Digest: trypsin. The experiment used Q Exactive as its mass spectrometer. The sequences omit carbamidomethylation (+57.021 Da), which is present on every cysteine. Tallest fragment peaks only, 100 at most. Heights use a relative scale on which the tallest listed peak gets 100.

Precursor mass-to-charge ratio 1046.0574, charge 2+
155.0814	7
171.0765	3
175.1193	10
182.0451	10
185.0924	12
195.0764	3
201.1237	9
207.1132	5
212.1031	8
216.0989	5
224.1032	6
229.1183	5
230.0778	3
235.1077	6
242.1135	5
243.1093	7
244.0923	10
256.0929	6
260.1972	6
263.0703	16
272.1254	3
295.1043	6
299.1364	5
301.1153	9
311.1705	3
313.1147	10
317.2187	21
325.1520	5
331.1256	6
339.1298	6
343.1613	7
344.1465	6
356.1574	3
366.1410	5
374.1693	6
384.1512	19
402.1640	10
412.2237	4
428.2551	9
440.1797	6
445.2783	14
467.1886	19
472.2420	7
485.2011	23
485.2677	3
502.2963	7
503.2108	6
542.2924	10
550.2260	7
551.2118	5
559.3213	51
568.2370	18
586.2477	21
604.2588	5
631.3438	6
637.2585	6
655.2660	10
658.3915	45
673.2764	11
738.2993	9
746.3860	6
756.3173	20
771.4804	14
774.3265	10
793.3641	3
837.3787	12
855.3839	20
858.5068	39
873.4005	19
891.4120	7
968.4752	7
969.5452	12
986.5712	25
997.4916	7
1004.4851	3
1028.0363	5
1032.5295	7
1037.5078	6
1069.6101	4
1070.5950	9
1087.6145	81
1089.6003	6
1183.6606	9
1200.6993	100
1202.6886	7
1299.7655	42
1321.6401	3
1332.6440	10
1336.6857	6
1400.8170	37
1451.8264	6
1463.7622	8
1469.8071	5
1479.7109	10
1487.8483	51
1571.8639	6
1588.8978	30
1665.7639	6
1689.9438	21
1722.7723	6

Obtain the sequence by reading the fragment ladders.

The precursor ion (m/z 1046.0574, charge 2+) has a neutral mass of 2090.100 Da.

y-ion ladder, read starting at the C-terminus, from H2O plus a proton (19.018):
y2 260.1972: +241.1794 = possibly K + L/I
y3 317.2187: +57.0215 = G
y4 445.2783: +128.0596 = Q
y5 559.3213: +114.0430 = N
y6 658.3915: +99.0702 = V
y7 771.4804: +113.0889 = L/I
y8 858.5068: +87.0264 = S
y9 986.5712: +128.0644 = Q
y10 1087.6145: +101.0433 = T
y11 1200.6993: +113.0848 = L/I
y12 1299.7655: +99.0662 = V
y13 1400.8170: +101.0515 = T
y14 1487.8483: +87.0313 = S
y15 1588.8978: +101.0495 = T
y16 1689.9438: +101.0460 = T
Gap from the last y ion to MH+: 401.16 = residues not identified by this step

b series, N-terminal end first, starting from the mass of a proton (1.007):
b 244.0923: +243.0850 = possibly D + Q, or E + N, or G + W
b 301.1153: +57.0230 = G
b 402.1640: +101.0487 = T
b 503.2108: +101.0468 = T
b 604.2588: +101.0480 = T
b 891.4120: +287.1532 = possibly M + R
b 1004.4851: +113.0731 = L/I

What the steps support is [243.0850]GTTTSTVLTQSLVNQG[241.1794]; they leave the rest open. L = Leu or Ile.

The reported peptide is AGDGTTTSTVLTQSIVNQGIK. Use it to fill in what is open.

AGD accounts for the 243.0850 gap (calc. 243.086).
IK accounts for the 241.1794 gap (calc. 241.179).
Calculated mass 2090.086 Da; observed 2090.100 Da.

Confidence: 0.99
Peak assignments: 201.1237 -> int(TV), 216.0989 -> a3+, 230.0778 -> int(GDG), 243.1093 -> int(NQ), 244.0923 -> b3+, 260.1972 -> y2+, 301.1153 -> b4+, 317.2187 -> y3+, 331.1256 -> int(GDGT), 374.1693 -> a5+, 384.1512 -> b5-H2O+, 402.1640 -> b5+, 428.2551 -> y4-NH3+, 445.2783 -> y4+, 485.2011 -> b6-H2O+, 503.2108 -> b6+, 542.2924 -> y5-NH3+, 559.3213 -> y5+, 586.2477 -> b7-H2O+, 604.2588 -> b7+, 658.3915 -> y6+, 673.2764 -> b8-H2O+, 771.4804 -> y7+, 774.3265 -> b9-H2O+, 858.5068 -> y8+, 873.4005 -> b10-H2O+, 891.4120 -> b10+, 969.5452 -> y9-NH3+, 986.5712 -> y9+, 1004.4851 -> b11+, 1069.6101 -> y10-H2O+, 1070.5950 -> y10-NH3+, 1087.6145 -> y10+, 1200.6993 -> y11+, 1299.7655 -> y12+, 1400.8170 -> y13+, 1487.8483 -> y14+, 1571.8639 -> y15-NH3+, 1588.8978 -> y15+, 1689.9438 -> y16+